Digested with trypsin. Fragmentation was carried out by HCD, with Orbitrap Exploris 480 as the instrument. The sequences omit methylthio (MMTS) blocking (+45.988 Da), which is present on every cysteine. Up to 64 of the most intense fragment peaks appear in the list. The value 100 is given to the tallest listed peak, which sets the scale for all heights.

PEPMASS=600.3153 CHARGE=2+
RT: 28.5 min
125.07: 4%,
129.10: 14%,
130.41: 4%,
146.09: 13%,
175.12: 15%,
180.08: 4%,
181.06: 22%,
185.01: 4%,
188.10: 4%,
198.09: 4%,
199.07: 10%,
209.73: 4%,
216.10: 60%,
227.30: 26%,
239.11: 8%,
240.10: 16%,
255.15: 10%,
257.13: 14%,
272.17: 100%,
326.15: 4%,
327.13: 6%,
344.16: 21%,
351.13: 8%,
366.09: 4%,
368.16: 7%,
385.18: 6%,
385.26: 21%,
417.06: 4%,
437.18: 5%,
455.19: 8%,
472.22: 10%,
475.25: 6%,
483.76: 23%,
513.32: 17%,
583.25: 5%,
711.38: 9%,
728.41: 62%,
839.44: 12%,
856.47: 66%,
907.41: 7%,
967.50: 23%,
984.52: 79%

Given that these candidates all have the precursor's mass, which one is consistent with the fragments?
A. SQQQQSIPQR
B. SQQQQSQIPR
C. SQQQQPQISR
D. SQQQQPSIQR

The answer is SQQQQSQIPR, option B.

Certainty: 90%
Explained peaks:
175.12,y1
188.10,a2
198.09,b2-18
199.07,b2-17
216.10,b2
255.15,y2-17
257.13,internal QQ
272.17,y2
326.15,b3-18
327.13,b3-17
344.16,b3
385.18,internal QQQ
385.26,y3
455.19,b4-17
472.22,b4
483.76,y8-18^2
513.32,y4
583.25,b5-17
711.38,y6-17
728.41,y6
839.44,y7-17
856.47,y7
967.50,y8-17
984.52,y8